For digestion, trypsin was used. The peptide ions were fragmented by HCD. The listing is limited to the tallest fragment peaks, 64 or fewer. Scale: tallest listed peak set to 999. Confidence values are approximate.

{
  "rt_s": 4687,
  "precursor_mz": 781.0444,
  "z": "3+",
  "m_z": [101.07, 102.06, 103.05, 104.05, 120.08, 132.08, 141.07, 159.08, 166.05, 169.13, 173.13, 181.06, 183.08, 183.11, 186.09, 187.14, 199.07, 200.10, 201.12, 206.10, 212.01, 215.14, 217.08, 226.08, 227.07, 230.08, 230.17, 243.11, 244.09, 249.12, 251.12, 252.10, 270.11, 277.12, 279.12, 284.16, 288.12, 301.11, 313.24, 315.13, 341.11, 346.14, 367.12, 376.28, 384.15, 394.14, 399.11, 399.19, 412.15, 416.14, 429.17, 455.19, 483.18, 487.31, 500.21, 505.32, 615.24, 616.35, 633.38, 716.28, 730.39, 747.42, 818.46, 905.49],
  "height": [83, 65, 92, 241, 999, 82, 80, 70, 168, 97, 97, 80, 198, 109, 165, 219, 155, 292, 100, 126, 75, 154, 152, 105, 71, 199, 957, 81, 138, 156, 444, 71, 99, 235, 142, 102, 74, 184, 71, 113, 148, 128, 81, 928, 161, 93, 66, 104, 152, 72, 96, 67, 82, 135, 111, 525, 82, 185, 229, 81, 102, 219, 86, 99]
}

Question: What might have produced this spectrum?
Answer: AQDNADTVTIMFESANQEK[+229.1629]
Confidence: confident

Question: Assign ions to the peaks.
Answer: Q immonium = 101.07, E immonium = 102.06, M immonium = 104.05, F immonium = 120.08, internal SA-H2O = 141.07, internal SA = 159.08, internal TV-CO = 173.13, b2-NH3+ = 183.08, internal TV-H2O = 183.11, internal NA = 186.09, internal TI-CO = 187.14, internal DT-H2O = 199.07, b2+ = 200.10, internal TV = 201.12, internal TI = 215.14, internal DT = 217.08, internal DN = 230.08, intact tag = 230.17, internal NQ = 243.11, internal QD = 244.09, internal FE-CO = 249.12, internal MF-CO = 251.12, internal ADT-H2O = 270.11, internal FE = 277.12, internal MF = 279.12, internal ADT = 288.12, internal DNA = 301.11, b3+ = 315.13, y1+ = 376.28, b4-NH3+ = 412.15, internal DNAD = 416.14, b4+ = 429.17, b5-NH3+ = 483.18, y2-H2O+ = 487.31, b5+ = 500.21, y2+ = 505.32, b6+ = 615.24, y3-NH3+ = 616.35, y3+ = 633.38, b7+ = 716.28, y4-NH3+ = 730.39, y4+ = 747.42, y5+ = 818.46, y6+ = 905.49

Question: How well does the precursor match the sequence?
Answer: Error in ppm: +0.3 (calculated m/z 781.0442).

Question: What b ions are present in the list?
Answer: b2, b3, b4, b5, b6 and b7.

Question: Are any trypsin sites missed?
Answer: The peptide contains none.